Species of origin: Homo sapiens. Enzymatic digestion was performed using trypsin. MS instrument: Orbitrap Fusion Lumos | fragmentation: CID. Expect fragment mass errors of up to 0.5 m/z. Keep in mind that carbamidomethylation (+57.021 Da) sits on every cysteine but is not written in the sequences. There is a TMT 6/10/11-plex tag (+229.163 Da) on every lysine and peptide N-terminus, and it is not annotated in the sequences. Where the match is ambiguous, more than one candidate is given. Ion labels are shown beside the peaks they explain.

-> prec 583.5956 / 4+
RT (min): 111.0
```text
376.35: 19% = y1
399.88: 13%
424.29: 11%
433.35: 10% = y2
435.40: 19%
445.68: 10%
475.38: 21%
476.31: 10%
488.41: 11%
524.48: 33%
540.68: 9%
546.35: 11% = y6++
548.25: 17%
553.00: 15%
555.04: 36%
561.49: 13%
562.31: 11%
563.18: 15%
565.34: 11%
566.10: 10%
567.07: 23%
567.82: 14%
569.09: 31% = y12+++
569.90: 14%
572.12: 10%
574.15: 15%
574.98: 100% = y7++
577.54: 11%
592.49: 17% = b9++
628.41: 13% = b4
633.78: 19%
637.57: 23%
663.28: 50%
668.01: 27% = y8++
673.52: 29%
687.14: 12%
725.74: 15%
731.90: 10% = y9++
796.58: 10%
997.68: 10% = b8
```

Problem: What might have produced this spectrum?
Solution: VTVVLGAQWGDEGKGK
Reliability: firm
Next best: none close

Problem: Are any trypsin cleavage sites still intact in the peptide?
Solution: The peptide has 1, after K14.

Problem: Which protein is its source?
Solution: Adenylosuccinate synthetase isozyme 2 (ADSS2, P30520), residues 30 to 45; the same sequence is also encoded elsewhere (other genes: 1).